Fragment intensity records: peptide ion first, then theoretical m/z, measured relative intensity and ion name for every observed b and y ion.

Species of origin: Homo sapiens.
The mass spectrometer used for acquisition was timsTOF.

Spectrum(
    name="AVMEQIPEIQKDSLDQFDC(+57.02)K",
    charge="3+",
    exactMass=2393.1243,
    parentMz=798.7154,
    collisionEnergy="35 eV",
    mz=[302.1533, 307.1435, 422.1704, 431.1959, 559.2545, 628.2848, 672.3385, 692.3141, 697.2974, 812.3243, 861.9038, 898.4339, 918.4459, 925.4084, 982.4751, 1011.5179, 1012.4404, 1046.9965, 1112.5166],
    abundance=[30, 52, 37, 37, 27, 48, 45, 51, 35, 68, 100, 34, 34, 26, 65, 30, 40, 40, 45],
    annotation=["b3", "y2", "y3", "b4", "b5", "y10^2+", "b6", "y11^2+", "y5", "y6", "y14^2+", "b8", "y15^2+", "y7", "y16^2+", "b9", "y8", "y17^2+", "y18^2+"]
)

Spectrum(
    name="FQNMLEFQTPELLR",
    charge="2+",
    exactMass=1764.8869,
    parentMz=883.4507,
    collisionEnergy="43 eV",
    mz=[276.1343, 390.1772, 401.2871, 521.2177, 530.3297, 627.3824, 634.3018, 728.4301, 763.3444, 856.4887, 910.4128, 1003.5571, 1132.5997, 1245.6837, 1376.7242, 1490.7672],
    abundance=[100, 26, 29, 30, 10, 85, 20, 48, 24, 42, 22, 24, 51, 20, 33, 22],
    annotation=["b2", "b3", "y3", "b4", "y4", "y5", "b5", "y6", "b6", "y7", "b7", "y8", "y9", "y10", "y11", "y12"]
)

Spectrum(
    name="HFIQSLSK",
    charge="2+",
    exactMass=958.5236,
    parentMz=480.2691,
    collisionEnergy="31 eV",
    mz=[285.1346, 347.2289, 398.2187, 434.2609, 526.2772, 562.3195, 613.3093, 675.4036, 726.3933, 822.4720],
    abundance=[43, 54, 44, 22, 100, 5, 22, 40, 19, 49],
    annotation=["b2", "y3", "b3", "y4", "b4", "y5", "b5", "y6", "b6", "y7"]
)

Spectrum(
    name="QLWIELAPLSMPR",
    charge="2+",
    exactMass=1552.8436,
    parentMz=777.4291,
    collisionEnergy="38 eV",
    mz=[403.2122, 700.3810, 771.4182, 783.4399, 854.4771, 884.5023, 1013.5448],
    abundance=[100, 91, 9, 47, 64, 38, 84],
    annotation=["y3", "y6", "y7", "b6", "b7", "y8", "y9"]
)

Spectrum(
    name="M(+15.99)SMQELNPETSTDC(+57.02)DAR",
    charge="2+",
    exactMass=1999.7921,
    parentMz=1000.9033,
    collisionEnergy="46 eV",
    mz=[366.1152, 623.2164, 736.3004, 824.3203, 850.3433, 925.3680, 1054.4105, 1151.4634],
    abundance=[39, 100, 74, 56, 60, 19, 57, 27],
    annotation=["b3", "b5", "b6", "y7", "b7", "y8", "y9", "y10"]
)

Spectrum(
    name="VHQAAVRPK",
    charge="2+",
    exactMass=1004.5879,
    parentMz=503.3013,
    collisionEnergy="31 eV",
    mz=[237.1346, 365.1932, 400.2667, 436.2303, 499.3351, 507.2674, 570.3722, 606.3358, 641.4093, 769.4679],
    abundance=[46, 23, 25, 22, 43, 52, 64, 35, 87, 100],
    annotation=["b2", "b3", "y3", "b4", "y4", "b5", "y5", "b6", "y6", "y7"]
)

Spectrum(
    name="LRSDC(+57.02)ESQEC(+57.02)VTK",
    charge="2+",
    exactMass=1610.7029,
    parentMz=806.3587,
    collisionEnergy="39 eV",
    mz=[248.1605, 472.2514, 761.3246, 976.4153, 1105.4579, 1265.4885, 1364.5569],
    abundance=[100, 92, 73, 60, 63, 92, 51],
    annotation=["y2", "b4", "b6", "b8", "b9", "b10", "b11"]
)